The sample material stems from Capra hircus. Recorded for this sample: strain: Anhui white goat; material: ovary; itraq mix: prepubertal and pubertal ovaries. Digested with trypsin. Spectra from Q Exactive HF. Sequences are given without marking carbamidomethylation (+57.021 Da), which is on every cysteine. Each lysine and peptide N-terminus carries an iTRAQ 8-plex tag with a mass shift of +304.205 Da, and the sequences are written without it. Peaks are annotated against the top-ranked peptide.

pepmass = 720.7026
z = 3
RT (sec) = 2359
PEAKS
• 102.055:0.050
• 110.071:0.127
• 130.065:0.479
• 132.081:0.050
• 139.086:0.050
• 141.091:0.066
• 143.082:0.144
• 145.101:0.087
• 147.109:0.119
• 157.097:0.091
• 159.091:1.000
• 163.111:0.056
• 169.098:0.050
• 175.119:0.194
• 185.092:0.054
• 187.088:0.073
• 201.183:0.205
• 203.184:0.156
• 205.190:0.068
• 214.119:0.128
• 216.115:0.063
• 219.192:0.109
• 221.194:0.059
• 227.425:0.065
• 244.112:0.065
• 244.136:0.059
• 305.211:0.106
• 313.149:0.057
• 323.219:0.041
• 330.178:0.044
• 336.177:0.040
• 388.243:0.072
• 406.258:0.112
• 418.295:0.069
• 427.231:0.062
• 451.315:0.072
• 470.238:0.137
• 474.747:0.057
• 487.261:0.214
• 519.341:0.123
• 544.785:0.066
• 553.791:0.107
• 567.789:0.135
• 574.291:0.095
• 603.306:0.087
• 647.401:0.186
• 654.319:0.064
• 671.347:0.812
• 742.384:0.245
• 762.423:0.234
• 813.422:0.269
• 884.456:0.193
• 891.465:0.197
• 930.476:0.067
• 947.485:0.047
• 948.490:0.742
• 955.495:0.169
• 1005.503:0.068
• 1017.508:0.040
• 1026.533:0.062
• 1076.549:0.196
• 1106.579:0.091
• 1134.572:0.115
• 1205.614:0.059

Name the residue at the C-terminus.
It is arginine (R).

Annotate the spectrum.
175.119: y1 +R | 487.261: y5 | 244.136: y5 2+ | 574.291: y6 +S | 671.347: y7 +P | 336.177: y7 2+ | 742.384: y8 +A | 813.422: y9 +A | 884.456: y10 +A | 955.495: y11 +A | 1026.533: y12 +A | 406.258: b1 +T | 519.341: b2 +L | 647.401: b3 +Q | 762.423: b4 +D | 891.465: b5 +E | 948.490: b6 +G | 1134.572: b7 +W | 1205.614: b8 +A | 470.238: y5-NH3 | 654.319: y7-NH3 | 930.476: b6-H2O | 1106.579: a7 | 143.082: internal-AA | 157.097: internal-PS-CO | 169.098: internal-AP | 185.092: internal-PS | 214.119: internal-AAA | 313.149: internal-PGSA | 102.055: immonium E | 159.091: immonium W | 305.211: tag ion

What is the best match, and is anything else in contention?
TLQDEGWAAAAAPSPGSAR (prob. 99%)

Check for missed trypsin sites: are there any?
No.

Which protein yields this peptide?
CDC42 effector protein 4 (CDC42EP4, A0A452E578), residues 270 to 288.

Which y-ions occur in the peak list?
y1, y5, y6, y7, y8, y9, y10, y11 and y12.